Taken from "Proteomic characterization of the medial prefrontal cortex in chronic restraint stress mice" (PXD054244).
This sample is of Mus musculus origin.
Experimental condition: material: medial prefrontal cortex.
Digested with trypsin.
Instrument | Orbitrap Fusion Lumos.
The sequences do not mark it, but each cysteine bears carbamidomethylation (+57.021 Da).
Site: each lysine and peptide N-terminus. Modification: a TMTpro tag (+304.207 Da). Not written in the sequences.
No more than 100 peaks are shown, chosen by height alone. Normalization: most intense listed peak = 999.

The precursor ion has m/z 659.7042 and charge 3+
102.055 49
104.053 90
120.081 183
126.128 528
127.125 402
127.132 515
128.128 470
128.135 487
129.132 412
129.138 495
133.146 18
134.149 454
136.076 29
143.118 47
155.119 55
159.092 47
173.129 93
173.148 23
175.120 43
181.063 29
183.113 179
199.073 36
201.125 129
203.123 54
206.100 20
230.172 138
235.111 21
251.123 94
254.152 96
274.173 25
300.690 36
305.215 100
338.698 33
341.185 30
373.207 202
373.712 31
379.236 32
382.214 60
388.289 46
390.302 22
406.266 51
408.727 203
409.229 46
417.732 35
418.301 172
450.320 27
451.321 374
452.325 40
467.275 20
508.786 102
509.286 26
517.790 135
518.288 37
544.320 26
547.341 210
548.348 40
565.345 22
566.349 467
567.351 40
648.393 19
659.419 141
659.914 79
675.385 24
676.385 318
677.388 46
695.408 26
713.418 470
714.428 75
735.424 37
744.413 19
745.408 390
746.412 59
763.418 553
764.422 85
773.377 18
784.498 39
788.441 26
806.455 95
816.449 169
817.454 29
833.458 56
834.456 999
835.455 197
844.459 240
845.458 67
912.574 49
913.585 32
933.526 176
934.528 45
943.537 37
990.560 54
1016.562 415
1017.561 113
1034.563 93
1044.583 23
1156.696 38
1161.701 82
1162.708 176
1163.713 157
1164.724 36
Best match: LEESAVTVMFDK
How sure: confident, 99%
Mods: only the fixed ones | Elemental formula: C76[13C]14H147N15[15N]4O27S | Monoisotopic mass: 1976.0786 Da | Mass error: +6.2 ppm | Explained intensity: 77% | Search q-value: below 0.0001 | From protein: Methionine adenosyltransferase 2 subunit beta (Mat2b, Q99LB6) | Protein positions: 192-203 | Neutral mass: 1976.091 Da
Peak annotations: 102.055: imm E | 104.053: imm M | 120.081: imm F | 126.128: reporter ion | 127.125: reporter ion | 127.132: reporter ion | 128.128: reporter ion | 128.135: reporter ion | 129.132: reporter ion | 129.138: reporter ion | 133.146: reporter ion | 134.149: reporter ion | 173.129: internal VT-CO | 183.113: internal VT-H2O | 201.125: internal VT | 305.215: cleaved tag | 390.302: a1 | 418.301: b1 | 451.321: y1 | 452.325: y1 isotope | 547.341: b2 | 548.348: b2 isotope | 566.349: y2 | 567.351: y2 isotope | 648.393: a3 | 676.385: b3 | 677.388: b3 isotope | 695.408: y3-H2O | 713.418: y3 | 714.428: y3 isotope | 735.424: a4 | 745.408: b4-H2O | 746.412: b4-H2O isotope | 763.418: b4 | 764.422: b4 isotope | 816.449: b5-H2O | 817.454: b5-H2O isotope | 834.456: b5 | 835.455: b5 isotope | 844.459: y4 | 845.458: y4 isotope | 933.526: b6 | 934.528: b6 isotope | 1016.562: b7-H2O | 1017.561: b7-H2O isotope | 1034.563: b7 | 1044.583: y6